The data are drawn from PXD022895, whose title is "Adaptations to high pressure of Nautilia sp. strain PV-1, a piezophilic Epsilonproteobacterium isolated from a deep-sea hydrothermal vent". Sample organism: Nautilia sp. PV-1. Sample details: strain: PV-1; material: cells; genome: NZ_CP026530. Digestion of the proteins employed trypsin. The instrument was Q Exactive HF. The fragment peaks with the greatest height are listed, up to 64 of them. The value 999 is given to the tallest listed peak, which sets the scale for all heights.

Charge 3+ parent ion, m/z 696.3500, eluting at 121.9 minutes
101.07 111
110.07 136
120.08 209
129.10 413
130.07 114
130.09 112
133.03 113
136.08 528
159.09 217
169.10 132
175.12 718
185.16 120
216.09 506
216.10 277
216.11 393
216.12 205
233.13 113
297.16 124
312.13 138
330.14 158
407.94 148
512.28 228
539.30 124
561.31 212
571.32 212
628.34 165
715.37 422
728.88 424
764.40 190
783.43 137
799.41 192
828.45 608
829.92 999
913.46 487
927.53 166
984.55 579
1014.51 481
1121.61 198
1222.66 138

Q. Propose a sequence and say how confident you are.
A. GANSVMAYATHGVLSGPALDR, probability 0.99

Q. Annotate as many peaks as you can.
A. 175.12 [y1], 571.32 [y5], 628.34 [y6], 715.37 [y7], 828.45 [y8], 927.53 [y9], 984.55 [y10], 1121.61 [y11], 561.31 [y11^2+], 1222.66 [y12], 728.88 [y14^2+], 764.40 [y15^2+], 829.92 [y16^2+], 330.14 [b4], 312.13 [b4-18], 101.07 [a2], 169.10 [int. PA], 110.07 [imm H], 136.08 [imm Y]